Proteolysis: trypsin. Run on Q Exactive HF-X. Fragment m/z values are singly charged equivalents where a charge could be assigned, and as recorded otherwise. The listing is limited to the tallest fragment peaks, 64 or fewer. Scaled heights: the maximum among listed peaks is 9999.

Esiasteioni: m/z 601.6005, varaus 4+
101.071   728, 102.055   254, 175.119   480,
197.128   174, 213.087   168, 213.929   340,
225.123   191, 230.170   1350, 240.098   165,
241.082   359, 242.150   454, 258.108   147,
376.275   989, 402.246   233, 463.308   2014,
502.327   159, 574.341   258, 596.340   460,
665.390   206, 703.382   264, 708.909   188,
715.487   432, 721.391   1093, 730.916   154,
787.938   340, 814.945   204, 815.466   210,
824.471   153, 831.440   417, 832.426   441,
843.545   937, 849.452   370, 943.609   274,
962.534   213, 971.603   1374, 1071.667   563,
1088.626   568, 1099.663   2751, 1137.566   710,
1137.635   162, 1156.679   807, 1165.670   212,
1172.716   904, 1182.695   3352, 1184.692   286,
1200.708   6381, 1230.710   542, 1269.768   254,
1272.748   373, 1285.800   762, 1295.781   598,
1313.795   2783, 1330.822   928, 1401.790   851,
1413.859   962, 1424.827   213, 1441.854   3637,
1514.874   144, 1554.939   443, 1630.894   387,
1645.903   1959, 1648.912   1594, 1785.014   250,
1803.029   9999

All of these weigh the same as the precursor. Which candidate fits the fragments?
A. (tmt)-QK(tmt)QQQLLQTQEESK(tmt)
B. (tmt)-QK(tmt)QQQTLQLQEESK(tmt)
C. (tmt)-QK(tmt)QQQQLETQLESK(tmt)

Which one? B, (tmt)-QK(tmt)QQQTLQLQEESK(tmt).

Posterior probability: 99%
Peak assignments: b6 1200.708, b8 1441.854, b6-H2O 1182.695, b7 1313.795, b5 1099.663, y2 463.308, b4 971.603, tag ion 230.170, y4 721.391, y1 376.275, a8 1413.859, b3 843.545, a6 1172.716, a7 1285.800, immonium Q 101.071, b7-H2O 1295.781, a5 1071.667, int(LQ) 242.150, b9 1554.939, y5-NH3 832.426, b2 715.487, y5-H2O 831.440, y5 849.452, a4 943.609, y4-H2O 703.382, y3-H2O 574.341, immonium E 102.055, b8-NH3 1424.827, y6 962.534, int(QE-H2O) 240.098, int(QE) 258.108